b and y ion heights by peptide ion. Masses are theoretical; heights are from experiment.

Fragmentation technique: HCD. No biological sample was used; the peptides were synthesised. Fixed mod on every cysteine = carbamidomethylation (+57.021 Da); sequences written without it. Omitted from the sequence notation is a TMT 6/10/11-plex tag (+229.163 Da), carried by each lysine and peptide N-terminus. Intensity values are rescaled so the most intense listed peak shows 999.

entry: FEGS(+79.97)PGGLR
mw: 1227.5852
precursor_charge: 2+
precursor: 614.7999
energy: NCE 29
productMz: [175.119,288.203,345.224,377.239,402.246,499.299,506.281,563.303,730.301,884.375,941.397,1054.481]
rel: [110,30,50,40,10,999,70,30,20,20,20,20]
ann: ["y1","y2","y3","b1","y4","y5","b2","b3","b4","b6","b7","b8"]

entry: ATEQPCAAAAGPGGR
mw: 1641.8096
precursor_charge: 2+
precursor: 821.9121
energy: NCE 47
productMz: [175.119,232.140,289.162,301.207,386.215,402.255,443.236,514.273,531.298,585.310,656.347,659.356,727.385,756.409,887.415,916.440,984.468,987.477,1058.514,1112.527,1129.551,1241.569,1342.617]
rel: [480,80,40,999,340,619,300,210,839,140,120,749,110,20,70,80,250,70,60,80,20,20,30]
ann: ["y1","y2","y3","b1","y4","b2","y5","y6","b3","y7","y8","b4","y9","b5","y10","b6","y11","b7","b8","y12","b9","y13","y14"]